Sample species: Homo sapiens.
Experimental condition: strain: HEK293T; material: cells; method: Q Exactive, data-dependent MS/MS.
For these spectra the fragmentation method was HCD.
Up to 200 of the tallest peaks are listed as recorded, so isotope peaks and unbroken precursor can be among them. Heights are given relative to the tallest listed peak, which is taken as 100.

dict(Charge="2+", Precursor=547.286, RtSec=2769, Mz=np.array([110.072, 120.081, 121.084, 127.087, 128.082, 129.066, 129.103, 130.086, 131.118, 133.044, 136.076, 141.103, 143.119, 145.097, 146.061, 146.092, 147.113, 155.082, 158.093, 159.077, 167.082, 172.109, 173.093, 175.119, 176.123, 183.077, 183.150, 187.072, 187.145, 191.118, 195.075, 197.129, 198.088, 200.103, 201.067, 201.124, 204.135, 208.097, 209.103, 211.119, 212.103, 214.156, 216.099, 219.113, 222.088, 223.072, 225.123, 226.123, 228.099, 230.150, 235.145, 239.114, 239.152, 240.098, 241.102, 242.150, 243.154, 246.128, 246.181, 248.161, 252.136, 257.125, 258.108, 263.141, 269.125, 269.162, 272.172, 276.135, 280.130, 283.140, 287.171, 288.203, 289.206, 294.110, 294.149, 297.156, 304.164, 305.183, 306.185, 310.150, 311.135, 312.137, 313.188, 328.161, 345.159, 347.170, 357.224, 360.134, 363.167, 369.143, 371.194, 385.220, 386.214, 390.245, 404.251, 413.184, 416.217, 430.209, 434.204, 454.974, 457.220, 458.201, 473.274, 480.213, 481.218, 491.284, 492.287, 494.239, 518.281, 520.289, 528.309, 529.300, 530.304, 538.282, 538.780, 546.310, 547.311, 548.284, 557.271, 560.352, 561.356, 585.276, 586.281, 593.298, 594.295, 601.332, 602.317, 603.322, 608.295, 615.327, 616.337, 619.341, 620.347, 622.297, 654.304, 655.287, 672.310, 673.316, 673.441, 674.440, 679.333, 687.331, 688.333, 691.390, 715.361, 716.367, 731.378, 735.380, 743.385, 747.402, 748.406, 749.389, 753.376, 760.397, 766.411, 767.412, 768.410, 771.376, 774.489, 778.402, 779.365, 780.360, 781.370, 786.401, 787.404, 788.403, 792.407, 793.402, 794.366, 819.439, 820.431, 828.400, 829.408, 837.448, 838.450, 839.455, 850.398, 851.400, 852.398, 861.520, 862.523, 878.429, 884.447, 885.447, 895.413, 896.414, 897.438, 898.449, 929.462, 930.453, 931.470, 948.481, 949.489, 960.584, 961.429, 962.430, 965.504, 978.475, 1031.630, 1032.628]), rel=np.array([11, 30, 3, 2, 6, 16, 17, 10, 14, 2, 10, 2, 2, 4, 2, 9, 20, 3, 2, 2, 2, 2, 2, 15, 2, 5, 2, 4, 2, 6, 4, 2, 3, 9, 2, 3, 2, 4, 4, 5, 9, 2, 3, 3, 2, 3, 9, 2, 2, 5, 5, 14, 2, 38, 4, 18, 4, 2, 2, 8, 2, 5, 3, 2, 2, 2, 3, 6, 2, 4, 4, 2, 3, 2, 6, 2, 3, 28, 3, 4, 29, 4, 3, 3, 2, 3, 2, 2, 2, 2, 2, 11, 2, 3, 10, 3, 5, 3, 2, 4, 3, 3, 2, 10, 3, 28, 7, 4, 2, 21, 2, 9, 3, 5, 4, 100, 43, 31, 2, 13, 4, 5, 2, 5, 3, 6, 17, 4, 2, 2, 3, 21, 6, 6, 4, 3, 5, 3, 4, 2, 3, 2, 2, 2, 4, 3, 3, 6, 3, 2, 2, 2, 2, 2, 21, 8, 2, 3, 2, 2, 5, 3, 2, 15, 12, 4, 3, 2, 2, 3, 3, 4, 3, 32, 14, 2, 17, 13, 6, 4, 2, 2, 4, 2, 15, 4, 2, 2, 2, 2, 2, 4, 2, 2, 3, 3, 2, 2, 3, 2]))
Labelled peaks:
147.113  y1 +K
248.161  y2 +T
305.183  y3 +G
404.251  y4 +V
491.284  y5 +S
619.341  y6 +Q
766.411  y7 +F
837.448  y8 +A
965.504  y9 +Q
257.125  b2 +QQ
328.161  b3 +A
129.103  y1-18
130.086  y1-17
230.150  y2-18
287.171  y3-18
473.274  y5-18
601.332  y6-18
602.317  y6-17
748.406  y7-18
749.389  y7-17
819.439  y8-18
948.481  y9-17
239.114  b2-18
240.098  b2-17
310.150  b3-18
311.135  b3-17
457.220  b4-18
458.201  b4-17
585.276  b5-18
672.310  b6-18
771.376  b7-18
828.400  b8-18
538.282  parent-18^2
159.077  int(GT)
172.109  int(QA-28)
191.118  int(AF-28)
198.088  int(QS-18)
200.103  int(QA)
216.099  int(QS)
219.113  int(AF)
276.135  int(FQ)
345.159  int(FQS-18)
347.170  int(QAF)
363.167  int(FQS)
434.204  int(AFQS)
120.081  Imm-F
121.084  Imm-F isotope
241.102  b2-17 isotope
306.185  y3 isotope
312.137  b3-17 isotope
492.287  y5 isotope
538.780  parent-18^2 isotope
586.281  b5-18 isotope
603.322  y6-17 isotope
620.347  y6 isotope
673.316  b6-18 isotope
767.412  y7 isotope
768.410  y7 2nd isotope
829.408  b8-18 isotope
838.450  y8 isotope
839.455  y8 2nd isotope
949.489  y9-17 isotope
Candidates:
- QQAFQSVGTK [very strong]
Molecular formula: C47H76N14O16; Matched intensity: 40%; Bonds covered: 9 of 9; Order taken from the database: none